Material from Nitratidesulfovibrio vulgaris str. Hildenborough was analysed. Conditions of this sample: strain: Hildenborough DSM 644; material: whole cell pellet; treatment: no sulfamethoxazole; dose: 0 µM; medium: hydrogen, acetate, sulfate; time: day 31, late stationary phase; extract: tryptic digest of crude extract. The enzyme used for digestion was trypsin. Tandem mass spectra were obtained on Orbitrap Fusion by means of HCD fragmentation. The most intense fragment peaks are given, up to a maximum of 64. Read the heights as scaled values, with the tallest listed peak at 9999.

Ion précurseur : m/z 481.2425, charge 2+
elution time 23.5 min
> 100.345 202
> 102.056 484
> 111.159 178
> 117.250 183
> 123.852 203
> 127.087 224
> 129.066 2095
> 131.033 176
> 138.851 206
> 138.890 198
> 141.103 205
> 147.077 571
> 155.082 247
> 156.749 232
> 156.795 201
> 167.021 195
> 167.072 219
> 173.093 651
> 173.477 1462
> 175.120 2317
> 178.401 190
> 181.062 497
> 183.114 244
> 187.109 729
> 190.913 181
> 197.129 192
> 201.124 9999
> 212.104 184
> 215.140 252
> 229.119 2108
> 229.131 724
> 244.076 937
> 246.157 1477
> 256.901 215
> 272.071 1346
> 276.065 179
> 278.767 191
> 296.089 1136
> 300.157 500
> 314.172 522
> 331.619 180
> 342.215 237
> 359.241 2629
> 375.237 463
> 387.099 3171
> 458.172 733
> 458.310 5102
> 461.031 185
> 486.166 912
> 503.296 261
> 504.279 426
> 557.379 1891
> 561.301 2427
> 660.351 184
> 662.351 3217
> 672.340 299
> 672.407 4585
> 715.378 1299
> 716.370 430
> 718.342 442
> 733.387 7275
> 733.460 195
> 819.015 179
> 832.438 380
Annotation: y1+ at 175.120 | y2+ at 246.157 | y3+ at 359.241 | y4+ at 458.310 | y5+ at 557.379 | y6+ at 672.407 | y7+ at 832.438 | y2-NH3+ at 229.131 | y3-NH3+ at 342.215 | b2-H2O+ at 272.071 | b3-H2O+ at 387.099 | b4-H2O+ at 486.166 | a1+ at 102.056 | internal DVV at 314.172
Candidate: EC[Carbamidomethyl]DVVIAR, 99%
Theoretical neutral mass: 960.4699 Da | Share of listed intensity explained: 37% | Backbone bonds with an ion: 7 of 7 | From protein: Damage-control phosphatase ARMT1-like metal-binding domain-containing protein (DVU_1887, Q72AV3) | Position in protein: 355-362 | Measured neutral mass: 960.470 Da | Stretches of unproven order: none